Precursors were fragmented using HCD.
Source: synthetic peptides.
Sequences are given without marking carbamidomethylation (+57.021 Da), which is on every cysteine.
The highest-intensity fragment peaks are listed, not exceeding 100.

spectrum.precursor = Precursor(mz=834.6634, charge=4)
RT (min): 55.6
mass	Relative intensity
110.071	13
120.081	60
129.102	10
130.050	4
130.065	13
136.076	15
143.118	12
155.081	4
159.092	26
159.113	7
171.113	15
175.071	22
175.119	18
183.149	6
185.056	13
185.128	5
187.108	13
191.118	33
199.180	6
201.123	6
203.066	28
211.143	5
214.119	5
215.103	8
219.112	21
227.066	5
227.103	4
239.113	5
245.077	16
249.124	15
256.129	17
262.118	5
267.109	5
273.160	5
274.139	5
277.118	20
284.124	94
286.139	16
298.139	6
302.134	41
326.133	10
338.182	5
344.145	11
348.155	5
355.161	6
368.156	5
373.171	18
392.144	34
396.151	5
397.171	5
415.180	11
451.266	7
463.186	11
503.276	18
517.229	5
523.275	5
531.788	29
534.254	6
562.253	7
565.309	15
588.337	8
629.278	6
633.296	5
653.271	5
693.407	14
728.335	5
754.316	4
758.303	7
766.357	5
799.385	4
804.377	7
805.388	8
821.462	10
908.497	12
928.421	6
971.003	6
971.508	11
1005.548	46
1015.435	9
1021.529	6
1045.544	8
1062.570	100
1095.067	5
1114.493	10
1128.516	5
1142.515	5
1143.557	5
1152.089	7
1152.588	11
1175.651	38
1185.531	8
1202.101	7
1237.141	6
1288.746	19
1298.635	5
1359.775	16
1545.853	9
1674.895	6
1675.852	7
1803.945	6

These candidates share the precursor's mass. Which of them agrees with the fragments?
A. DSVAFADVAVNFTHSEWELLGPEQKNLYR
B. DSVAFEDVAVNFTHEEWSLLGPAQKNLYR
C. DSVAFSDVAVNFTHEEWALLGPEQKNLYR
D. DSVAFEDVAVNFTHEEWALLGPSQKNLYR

Selected: D, DSVAFEDVAVNFTHEEWALLGPSQKNLYR.

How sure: firm
Fragment assignments: 1062.570 y9; 284.124 b3-H2O; 120.081 Imm-F; 1005.548 y8; 302.134 b3; 1175.651 y10; 392.144 int FED; 191.118 int AF-CO; 531.788 y9++; 203.066 b2; 159.092 Imm-W; 175.071 a2; 219.112 int AF; 277.118 int FE; 1288.746 y11; 175.119 y1; 373.171 b4; 503.276 y8++; 245.077 int ED; 286.139 int DVA; 1359.775 y12; 565.309 y4; 249.124 int FT; 136.076 Imm-Y; 171.113 int VA; 693.407 y5; 187.108 int SV; 110.071 Imm-H; 185.056 b2-H2O; 908.497 y7; 143.118 int VA-CO; 971.508 y16++ 13C; 1152.588 y19++ 13C; 344.145 int EDV; 463.186 int AFED; 415.180 int EDVA; 821.462 y6; 326.133 int EDV-H2O; 1545.853 y13; 1045.544 y9-NH3; 588.337 y10++; 215.103 int DV; 451.266 y3; 1152.089 y19++; 159.113 int SV-CO; 971.003 y16++; 1021.529 y17++; 1674.895 y14; 355.161 b4-H2O; 1237.141 y21++; 1803.945 y15; 267.109 int HE; 396.151 int HEE; 214.119 int VN; 338.182 y2; 368.156 int THE; 274.139 a3; 348.155 int AFE; 1143.557 y19-NH3++; 262.118 int NF; 1095.067 y18++; 239.113 int TH; 185.128 int AL; 227.066 int ED-H2O; 523.275 y9-NH3++; 155.081 int GP